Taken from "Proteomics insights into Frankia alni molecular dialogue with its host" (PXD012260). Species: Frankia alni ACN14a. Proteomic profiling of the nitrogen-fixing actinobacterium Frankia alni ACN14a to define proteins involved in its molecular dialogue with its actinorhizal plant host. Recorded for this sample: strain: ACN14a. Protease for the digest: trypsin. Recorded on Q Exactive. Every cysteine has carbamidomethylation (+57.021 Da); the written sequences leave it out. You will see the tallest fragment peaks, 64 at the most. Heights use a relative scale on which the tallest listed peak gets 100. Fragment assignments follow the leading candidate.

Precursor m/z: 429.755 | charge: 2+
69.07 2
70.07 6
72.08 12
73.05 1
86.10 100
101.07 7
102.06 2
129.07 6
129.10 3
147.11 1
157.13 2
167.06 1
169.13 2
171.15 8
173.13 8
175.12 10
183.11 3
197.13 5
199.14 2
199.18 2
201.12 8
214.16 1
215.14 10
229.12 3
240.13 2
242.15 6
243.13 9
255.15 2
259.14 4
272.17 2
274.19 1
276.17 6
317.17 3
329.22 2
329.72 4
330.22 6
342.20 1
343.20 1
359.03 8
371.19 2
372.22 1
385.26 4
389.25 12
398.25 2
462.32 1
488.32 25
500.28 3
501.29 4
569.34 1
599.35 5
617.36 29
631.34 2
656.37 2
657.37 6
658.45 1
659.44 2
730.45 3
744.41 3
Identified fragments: 72.08 [Imm-V] | 86.10 [Imm-L/I] | 101.07 [a2] | 102.06 [Imm-E] | 129.07 [b2] | 175.12 [y1] | 197.13 [int. LT-H2O] | 201.12 [int. EV-CO] | 214.16 [a3] | 215.14 [int. LT] | 229.12 [int. EV] | 242.15 [b3] | 243.13 [int. IE] | 259.14 [y2-NH3] | 276.17 [y2] | 342.20 [int. IEV] | 343.20 [a4] | 371.19 [b4] | 372.22 [y3-NH3] | 389.25 [y3] | 488.32 [y4] | 599.35 [y5-H2O] | 617.36 [y5] | 730.45 [y6]
Proposed peptide: GAIEVLTR
Probability: 0.99
Close rivals: none found
Modifications: none
Formula: C37H67N11O12
Backbone bonds with an ion: 6 of 7
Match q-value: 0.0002
Protein match: Dehydrogenase/oxidoreductase (FRAAL0541, Q0RT85)
Organism: Frankia alni